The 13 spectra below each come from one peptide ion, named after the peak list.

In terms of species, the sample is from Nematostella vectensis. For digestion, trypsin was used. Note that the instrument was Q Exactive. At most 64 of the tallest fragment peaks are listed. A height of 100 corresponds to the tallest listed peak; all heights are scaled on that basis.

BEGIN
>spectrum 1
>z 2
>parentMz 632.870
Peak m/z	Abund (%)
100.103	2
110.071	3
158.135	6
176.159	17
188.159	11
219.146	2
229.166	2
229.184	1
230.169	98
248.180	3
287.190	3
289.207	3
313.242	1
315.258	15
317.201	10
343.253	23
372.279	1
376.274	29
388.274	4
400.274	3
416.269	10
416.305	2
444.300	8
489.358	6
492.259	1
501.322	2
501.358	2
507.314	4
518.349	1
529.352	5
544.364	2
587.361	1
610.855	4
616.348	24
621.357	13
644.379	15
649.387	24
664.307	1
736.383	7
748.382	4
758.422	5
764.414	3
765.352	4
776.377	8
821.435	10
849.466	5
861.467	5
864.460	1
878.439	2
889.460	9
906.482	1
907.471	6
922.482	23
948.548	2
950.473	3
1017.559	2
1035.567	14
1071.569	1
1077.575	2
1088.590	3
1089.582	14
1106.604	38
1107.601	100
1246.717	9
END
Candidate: (+229.16)-LTGDC(+57.02)LK(+229.16)
How sure: confident
Peak identities:
230.169 → cleaved tag
376.274 → y1
649.387 → y3
616.348 → b4
343.253 → b1
922.482 → y6
315.258 → a1
821.435 → y5
889.460 → b6
776.377 → b5
444.300 → b2
489.358 → y2
861.467 → a6
748.382 → a5
764.414 → y4
501.322 → b3
416.305 → a2

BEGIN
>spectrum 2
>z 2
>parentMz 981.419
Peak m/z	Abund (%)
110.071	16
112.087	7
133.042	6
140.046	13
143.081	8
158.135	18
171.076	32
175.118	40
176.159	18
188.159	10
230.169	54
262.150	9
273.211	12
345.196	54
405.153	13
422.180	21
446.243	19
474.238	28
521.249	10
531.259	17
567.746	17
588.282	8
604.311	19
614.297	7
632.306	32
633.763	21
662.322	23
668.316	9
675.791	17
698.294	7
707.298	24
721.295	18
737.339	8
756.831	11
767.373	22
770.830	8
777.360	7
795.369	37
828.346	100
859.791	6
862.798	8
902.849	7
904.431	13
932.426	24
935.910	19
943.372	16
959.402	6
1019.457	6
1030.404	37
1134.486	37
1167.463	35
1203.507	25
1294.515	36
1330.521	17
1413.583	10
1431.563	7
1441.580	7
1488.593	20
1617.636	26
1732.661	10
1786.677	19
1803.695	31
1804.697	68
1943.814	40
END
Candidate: (+229.16)-DEGTYHSDC(+57.02)FVC(+57.02)SR
How sure: confident
Peak identities:
828.346 → y6
230.169 → cleaved tag
345.196 → b1
175.118 → y1
1030.404 → y8
1134.486 → b8
795.369 → b5
1294.515 → b9
1167.463 → y9
632.306 → b4
474.238 → b2
1617.636 → y13
932.426 → b6
767.373 → a5
422.180 → y3
1488.593 → y12
446.243 → a2
604.311 → a4
721.295 → b10^2
567.746 → b8^2
1330.521 → y10
531.259 → b3
110.071 → imm. H
943.372 → y7
904.431 → a6
405.153 → y3-17
1413.583 → a10
521.249 → y4
668.316 → y5
262.150 → y2
770.830 → b11^2
777.360 → b5-18
1441.580 → b10
1431.563 → y11
112.087 → imm. R-17
614.297 → b4-18
1019.457 → b7
133.042 → imm. C(cam)

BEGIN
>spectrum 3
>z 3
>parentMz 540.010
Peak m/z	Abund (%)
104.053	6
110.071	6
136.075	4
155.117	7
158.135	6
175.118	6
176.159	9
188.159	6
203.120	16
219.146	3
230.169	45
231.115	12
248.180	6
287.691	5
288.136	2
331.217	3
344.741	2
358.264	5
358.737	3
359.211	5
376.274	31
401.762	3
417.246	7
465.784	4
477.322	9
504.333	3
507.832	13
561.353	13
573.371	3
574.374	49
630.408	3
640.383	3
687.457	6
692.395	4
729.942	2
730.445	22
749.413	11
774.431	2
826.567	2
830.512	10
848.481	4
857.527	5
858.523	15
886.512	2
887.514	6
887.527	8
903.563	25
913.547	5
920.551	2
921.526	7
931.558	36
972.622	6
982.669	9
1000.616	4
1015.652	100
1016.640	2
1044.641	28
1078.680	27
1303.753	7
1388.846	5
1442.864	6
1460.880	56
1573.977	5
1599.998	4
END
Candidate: (+229.16)-EK(+229.16)NTLPTK(+229.16)
How sure: confident
Peak identities:
574.374 → y3
230.169 → cleaved tag
931.558 → b4
376.274 → y1
1044.641 → b5
903.563 → a4
830.512 → b3
477.322 → y2
687.457 → y4
358.264 → y1-18
913.547 → b4-18
287.691 → y3^2
359.211 → b1
358.737 → b2^2
331.217 → a1
630.408 → y7^2
1016.640 → a5

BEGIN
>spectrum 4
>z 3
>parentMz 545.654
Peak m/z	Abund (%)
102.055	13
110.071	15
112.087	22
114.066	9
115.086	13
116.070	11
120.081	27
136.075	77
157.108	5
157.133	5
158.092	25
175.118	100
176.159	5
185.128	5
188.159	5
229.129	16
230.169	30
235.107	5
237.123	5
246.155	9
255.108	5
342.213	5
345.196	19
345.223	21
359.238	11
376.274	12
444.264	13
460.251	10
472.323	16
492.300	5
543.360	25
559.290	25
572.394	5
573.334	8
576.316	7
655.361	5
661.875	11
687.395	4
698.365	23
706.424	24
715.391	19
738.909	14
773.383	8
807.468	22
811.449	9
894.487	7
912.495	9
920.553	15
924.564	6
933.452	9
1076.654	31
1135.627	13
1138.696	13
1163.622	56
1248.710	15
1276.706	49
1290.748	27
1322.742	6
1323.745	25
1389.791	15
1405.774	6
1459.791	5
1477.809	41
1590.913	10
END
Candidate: (+229.16)-DVDRLTYAIIAR
How sure: confident
Peak identities:
175.118 → y1
136.075 → imm. Y
1163.622 → b8
1276.706 → b9
1076.654 → y9
230.169 → cleaved tag
1290.748 → y11
559.290 → b3
158.092 → y1-17
543.360 → y5
706.424 → y6
698.365 → b4-17
807.468 → y7
112.087 → imm. R-17
345.196 → b1
715.391 → b4
472.323 → y4
229.129 → y2-17
920.553 → y8
1389.791 → b10
1248.710 → a9
444.264 → b2
1135.627 → a8
359.238 → y3
912.495 → b6-17
246.155 → y2
811.449 → b5-17
342.213 → y3-17
185.128 → int(AI)
157.108 → y1-18
235.107 → int(YA)
157.133 → int(AI-28)
687.395 → a4

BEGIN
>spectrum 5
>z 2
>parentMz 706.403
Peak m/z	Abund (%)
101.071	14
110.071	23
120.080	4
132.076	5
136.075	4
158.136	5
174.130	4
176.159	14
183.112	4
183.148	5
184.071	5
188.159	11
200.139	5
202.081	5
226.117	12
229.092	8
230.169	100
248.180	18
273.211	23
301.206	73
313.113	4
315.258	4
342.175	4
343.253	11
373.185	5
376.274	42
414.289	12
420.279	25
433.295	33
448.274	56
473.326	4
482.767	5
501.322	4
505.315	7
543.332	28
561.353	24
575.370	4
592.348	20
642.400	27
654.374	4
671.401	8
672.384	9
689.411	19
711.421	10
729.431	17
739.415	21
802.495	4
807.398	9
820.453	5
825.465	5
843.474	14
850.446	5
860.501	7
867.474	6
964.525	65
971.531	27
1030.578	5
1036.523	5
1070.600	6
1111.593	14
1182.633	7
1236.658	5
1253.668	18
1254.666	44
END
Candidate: (+229.16)-AFPQFSEK(+229.16)
How sure: confident
Peak identities:
230.169 → cleaved tag
301.206 → b1
964.525 → y6
448.274 → b2
376.274 → y1
420.279 → a2
273.211 → a1
739.415 → y4
592.348 → y3
101.071 → imm. Q
1111.593 → y7
505.315 → y2
867.474 → y5
1036.523 → b7
820.453 → b5
373.185 → int(FPQ)
482.767 → y6^2
850.446 → y5-17
120.080 → imm. F

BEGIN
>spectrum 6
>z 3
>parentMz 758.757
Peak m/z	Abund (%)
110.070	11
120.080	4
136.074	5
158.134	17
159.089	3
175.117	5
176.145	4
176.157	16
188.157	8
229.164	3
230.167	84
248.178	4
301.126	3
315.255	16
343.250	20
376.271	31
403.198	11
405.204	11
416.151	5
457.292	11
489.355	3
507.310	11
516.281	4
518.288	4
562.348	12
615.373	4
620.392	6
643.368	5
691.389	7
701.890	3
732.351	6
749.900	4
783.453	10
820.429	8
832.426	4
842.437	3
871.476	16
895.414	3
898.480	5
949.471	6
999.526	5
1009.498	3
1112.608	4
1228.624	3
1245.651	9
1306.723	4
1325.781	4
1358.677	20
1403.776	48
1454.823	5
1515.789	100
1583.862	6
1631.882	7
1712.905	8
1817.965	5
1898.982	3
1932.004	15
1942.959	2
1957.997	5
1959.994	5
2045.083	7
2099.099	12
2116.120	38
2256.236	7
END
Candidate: (+229.16)-INWDIPK(+229.16)EEEWK(+229.16)
How sure: confident
Peak identities:
230.167 → cleaved tag
1403.776 → y7
376.271 → y1
343.250 → b1
871.476 → b5
315.255 → a1
1932.004 → y11
562.348 → y2
457.292 → b2
820.429 → y4
1712.905 → b10
1631.882 → y9
691.389 → y3
1583.862 → b9
949.471 → y5
416.151 → int(NWD)
643.368 → b3
1817.965 → y10
1454.823 → b8
615.373 → a3
1325.781 → b7
1306.723 → y6
1898.982 → b11
159.089 → imm. W
842.437 → int(PK(+229.16)EEE)

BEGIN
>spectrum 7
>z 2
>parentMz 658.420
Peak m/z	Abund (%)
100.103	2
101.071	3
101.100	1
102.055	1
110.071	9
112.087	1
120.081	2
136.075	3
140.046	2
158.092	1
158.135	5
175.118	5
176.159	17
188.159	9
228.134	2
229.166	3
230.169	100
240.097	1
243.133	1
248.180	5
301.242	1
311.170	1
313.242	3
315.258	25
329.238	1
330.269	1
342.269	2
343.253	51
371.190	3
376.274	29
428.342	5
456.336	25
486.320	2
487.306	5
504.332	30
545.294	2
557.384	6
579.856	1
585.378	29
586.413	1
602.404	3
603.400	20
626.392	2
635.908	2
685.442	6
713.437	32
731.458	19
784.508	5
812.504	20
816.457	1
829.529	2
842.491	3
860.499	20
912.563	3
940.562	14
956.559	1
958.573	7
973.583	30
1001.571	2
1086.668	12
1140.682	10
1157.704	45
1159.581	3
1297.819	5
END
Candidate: (+229.16)-LLEQVQK(+229.16)
How sure: confident
Peak identities:
230.169 → cleaved tag
343.253 → b1
713.437 → b4
504.332 → y2
973.583 → y6
585.378 → b3
376.274 → y1
456.336 → b2
315.258 → a1
860.499 → y5
812.504 → b5
603.400 → y3
731.458 → y4
940.562 → b6
557.384 → a3
685.442 → a4
784.508 → a5
428.342 → a2
101.071 → imm. Q
371.190 → int(LEQ)
842.491 → y5-18
912.563 → a6
486.320 → y2-18
228.134 → int(QV)
102.055 → imm. E
956.559 → y6-17
243.133 → int(LE)

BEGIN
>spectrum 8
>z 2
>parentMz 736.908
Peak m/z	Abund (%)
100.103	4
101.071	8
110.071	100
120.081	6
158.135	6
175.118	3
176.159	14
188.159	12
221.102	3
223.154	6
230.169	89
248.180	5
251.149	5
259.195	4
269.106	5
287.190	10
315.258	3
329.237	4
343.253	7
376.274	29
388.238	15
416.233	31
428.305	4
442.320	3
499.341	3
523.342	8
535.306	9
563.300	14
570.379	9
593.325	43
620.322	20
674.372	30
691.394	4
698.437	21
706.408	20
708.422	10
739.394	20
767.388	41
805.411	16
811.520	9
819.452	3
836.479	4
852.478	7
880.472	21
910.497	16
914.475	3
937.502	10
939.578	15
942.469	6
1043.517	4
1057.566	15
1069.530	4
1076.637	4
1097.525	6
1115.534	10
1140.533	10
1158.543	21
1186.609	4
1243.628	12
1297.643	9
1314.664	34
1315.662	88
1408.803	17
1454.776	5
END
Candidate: (+229.16)-GEFGFIGC(+57.02)K(+229.16)
How sure: probable
Peak identities:
230.169 → cleaved tag
593.325 → y3
767.388 → b5
416.233 → b2
376.274 → y1
880.472 → b6
620.322 → b4
739.394 → a5
706.408 → y4
910.497 → y6
1057.566 → y7
388.238 → a2
563.300 → b3
287.190 → b1
937.502 → b7
535.306 → a3
852.478 → a6
120.081 → imm. F
1097.525 → b8
1069.530 → a8
1186.609 → y8
259.195 → a1

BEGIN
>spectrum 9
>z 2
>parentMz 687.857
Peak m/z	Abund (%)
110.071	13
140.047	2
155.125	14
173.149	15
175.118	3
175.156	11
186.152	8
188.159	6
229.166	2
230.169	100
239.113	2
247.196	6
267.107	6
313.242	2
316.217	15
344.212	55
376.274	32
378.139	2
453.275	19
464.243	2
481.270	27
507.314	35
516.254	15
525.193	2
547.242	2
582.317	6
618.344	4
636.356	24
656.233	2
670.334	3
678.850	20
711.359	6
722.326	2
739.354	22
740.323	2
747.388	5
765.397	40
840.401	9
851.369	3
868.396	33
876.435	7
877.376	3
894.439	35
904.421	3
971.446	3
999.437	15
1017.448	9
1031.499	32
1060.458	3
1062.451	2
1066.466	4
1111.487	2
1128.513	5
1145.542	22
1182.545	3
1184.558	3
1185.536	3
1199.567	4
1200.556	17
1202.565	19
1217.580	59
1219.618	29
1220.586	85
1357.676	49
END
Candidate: (+229.16)-NHEEEMK(+229.16)
How sure: confident
Peak identities:
230.169 → cleaved tag
344.212 → b1
765.397 → y4
507.314 → y2
894.439 → y5
868.396 → b5
376.274 → y1
1031.499 → y6
481.270 → b2
636.356 → y3
739.354 → b4
678.850 → precursor-18^2
453.275 → a2
516.254 → y6^2
999.437 → b6
316.217 → a1
110.071 → imm. H
840.401 → a5
876.435 → y5-18
582.317 → a3
267.107 → int(HE)
711.359 → a4
747.388 → y4-18
618.344 → y3-18
971.446 → a6
851.369 → b5-17
722.326 → b4-17
239.113 → int(HE-28)
464.243 → b2-17
525.193 → int(HEEE)

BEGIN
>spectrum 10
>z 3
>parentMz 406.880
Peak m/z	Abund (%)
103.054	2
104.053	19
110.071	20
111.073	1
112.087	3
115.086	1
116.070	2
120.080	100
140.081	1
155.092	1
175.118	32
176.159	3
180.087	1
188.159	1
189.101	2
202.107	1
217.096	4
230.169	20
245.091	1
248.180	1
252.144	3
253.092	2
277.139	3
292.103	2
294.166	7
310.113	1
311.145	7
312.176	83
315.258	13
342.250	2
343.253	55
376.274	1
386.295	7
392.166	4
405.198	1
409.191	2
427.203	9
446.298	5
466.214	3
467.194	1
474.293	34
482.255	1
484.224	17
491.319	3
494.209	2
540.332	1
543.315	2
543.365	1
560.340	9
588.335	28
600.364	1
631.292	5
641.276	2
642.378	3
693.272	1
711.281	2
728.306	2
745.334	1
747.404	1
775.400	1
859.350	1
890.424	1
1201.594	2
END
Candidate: (+229.16)-LMNFGDHR
How sure: confident
Peak identities:
120.080 → imm. F
312.176 → y2
343.253 → b1
474.293 → b2
175.118 → y1
588.335 → b3
110.071 → imm. H
230.169 → cleaved tag
104.053 → imm. M
484.224 → y4
315.258 → a1
560.340 → a3
427.203 → y3
294.166 → y2-18
631.292 → y5
446.298 → a2
112.087 → imm. R-17
466.214 → y4-18
409.191 → y3-18
253.092 → int(DH)
728.306 → y6-17
745.334 → y6
111.073 → imm. H 13C
310.113 → int(GDH)
890.424 → b6-17
775.400 → b5-17
859.350 → y7-17
467.194 → y4-17

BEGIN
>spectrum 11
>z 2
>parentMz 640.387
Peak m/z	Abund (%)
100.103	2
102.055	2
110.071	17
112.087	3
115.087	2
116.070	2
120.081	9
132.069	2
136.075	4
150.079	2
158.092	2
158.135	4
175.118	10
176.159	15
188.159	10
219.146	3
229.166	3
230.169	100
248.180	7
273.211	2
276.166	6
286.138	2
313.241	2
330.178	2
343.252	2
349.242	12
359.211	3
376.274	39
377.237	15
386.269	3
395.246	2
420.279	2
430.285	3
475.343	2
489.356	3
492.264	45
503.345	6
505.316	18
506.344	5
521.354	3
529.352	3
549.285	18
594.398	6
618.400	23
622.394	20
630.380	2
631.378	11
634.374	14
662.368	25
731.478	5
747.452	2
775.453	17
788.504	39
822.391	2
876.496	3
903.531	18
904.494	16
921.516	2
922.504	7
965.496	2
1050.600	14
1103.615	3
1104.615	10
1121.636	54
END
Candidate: (+229.16)-FDGILEK(+229.16)
How sure: confident
Peak identities:
230.169 → cleaved tag
492.264 → b2
376.274 → y1
788.504 → y5
662.368 → b4
618.400 → y3
505.316 → y2
549.285 → b3
903.531 → y6
775.453 → b5
904.494 → b6
377.237 → b1
634.374 → a4
349.242 → a1
631.378 → precursor-18^2
120.081 → imm. F
731.478 → y4
876.496 → a6
747.452 → a5
286.138 → int(DGI)
102.055 → imm. E

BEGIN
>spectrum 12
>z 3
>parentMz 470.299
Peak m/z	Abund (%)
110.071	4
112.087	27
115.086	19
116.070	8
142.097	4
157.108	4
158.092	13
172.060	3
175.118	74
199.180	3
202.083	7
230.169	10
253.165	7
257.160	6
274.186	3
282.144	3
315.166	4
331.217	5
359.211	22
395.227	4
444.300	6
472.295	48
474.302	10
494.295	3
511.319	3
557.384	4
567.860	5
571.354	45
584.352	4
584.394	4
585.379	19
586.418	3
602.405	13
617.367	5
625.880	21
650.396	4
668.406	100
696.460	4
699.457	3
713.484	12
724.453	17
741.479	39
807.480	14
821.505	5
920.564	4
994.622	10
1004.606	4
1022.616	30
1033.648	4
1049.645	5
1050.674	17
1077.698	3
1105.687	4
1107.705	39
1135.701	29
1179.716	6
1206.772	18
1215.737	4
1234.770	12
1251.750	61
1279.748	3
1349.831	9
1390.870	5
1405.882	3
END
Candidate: (+229.16)-ELIRPPSIVR
How sure: confident
Peak identities:
668.406 → y6
175.118 → y1
472.295 → b2
571.354 → y5
1107.705 → a8
741.479 → b4
1022.616 → b7
1135.701 → b8
112.087 → imm. R-17
359.211 → b1
585.379 → b3
1206.772 → a9
1050.674 → y9
724.453 → b4-17
807.480 → y7-17
158.092 → y1-17
713.484 → a4
1234.770 → b9
230.169 → cleaved tag
994.622 → a7
474.302 → y4
257.160 → y2-17
444.300 → a2
821.505 → b5-17
331.217 → a1
650.396 → y6-18
157.108 → y1-18
920.564 → y8-17
395.227 → int(PPSI)
1004.606 → b7-18
557.384 → a3
1033.648 → y9-17
274.186 → y2
494.295 → int(PPSIV)
282.144 → int(PPS)

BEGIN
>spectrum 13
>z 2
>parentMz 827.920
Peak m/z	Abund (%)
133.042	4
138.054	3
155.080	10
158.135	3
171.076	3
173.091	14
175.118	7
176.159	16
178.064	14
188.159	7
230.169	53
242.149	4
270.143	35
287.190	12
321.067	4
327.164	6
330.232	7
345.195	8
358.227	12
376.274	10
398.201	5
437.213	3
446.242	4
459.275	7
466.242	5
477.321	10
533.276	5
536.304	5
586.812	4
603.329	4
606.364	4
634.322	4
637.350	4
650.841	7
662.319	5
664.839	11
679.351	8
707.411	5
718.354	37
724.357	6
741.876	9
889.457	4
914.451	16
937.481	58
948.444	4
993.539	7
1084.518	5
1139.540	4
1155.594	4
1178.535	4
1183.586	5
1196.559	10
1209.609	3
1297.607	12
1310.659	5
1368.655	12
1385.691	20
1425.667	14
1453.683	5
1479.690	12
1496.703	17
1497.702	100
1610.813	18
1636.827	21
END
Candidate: (+229.16)-DTSEGTQTETK(+229.16)
How sure: probable
Peak identities:
230.169 → cleaved tag
376.274 → y1
477.321 → y2
345.195 → b1
993.539 → y7
662.319 → b4
707.411 → y4
1310.659 → y10
533.276 → b3
1178.535 → b9
948.444 → b7
446.242 → b2
606.364 → y3
634.322 → a4
1209.609 → y9